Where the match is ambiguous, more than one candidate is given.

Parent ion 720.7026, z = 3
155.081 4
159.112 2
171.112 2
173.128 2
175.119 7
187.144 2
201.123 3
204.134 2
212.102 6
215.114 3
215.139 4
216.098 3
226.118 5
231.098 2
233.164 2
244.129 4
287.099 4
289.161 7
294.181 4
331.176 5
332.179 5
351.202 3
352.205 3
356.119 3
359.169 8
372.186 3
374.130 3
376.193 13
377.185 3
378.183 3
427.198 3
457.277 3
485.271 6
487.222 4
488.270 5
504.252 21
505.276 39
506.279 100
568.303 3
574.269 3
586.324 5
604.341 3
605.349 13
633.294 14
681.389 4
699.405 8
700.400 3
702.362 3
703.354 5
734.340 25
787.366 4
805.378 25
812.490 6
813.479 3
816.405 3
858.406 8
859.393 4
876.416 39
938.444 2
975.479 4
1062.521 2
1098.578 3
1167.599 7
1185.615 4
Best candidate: no reliable match
Neutral mass: 2159.086 Da

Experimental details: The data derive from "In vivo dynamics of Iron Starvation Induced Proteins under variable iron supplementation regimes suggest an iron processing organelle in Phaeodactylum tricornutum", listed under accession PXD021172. In terms of species, the sample is from Phaeodactylum tricornutum. Sample details: material: cells. The sample was digested using trypsin. Spectra from Q Exactive Plus.